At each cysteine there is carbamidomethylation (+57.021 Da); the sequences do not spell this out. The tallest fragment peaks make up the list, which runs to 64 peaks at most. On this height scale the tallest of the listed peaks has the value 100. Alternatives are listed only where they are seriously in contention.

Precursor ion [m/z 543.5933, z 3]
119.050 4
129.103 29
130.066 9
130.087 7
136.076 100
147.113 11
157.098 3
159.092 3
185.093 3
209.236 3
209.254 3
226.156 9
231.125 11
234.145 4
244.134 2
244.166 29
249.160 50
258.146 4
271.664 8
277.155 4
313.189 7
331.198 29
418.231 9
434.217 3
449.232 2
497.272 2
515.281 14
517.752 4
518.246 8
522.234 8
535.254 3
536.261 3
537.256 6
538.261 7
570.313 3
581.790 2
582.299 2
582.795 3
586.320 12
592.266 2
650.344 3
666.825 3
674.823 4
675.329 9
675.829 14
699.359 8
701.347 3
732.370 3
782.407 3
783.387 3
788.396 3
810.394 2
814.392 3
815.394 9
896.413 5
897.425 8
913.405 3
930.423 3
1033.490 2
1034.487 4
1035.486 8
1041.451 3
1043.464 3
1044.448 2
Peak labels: y1 147.113, y2 234.145, y3 331.198, y4 418.231, y5 515.281, y5++ 258.146, y6 586.320, y7 701.347, y9 815.394, y10 930.423, b4 570.313, b5 699.359, b6 814.392, b9 1043.464, b9++ 522.234, y1-H2O 129.103, y1-NH3 130.087, y3-H2O 313.189, y3-H2O++ 157.098, y5-H2O 497.272, y11-H2O 1041.451, immonium W 159.092
Top hit: [Formyl]-RKWAEDGGDAPSPSK (60%) / RK[Formyl]WAEDGGDAPSPSK (20%)
These differ only in where the modification sits.
Neutral mass: 1627.758 Da

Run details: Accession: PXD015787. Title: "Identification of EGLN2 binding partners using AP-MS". Source species: Homo sapiens. Recorded for this sample: material: cell lysate GST pull-down; extract: GST affinity purification, tryptic peptides. The proteins were cleaved with trypsin. Recorded with HCD fragmentation (instrument: Q Exactive).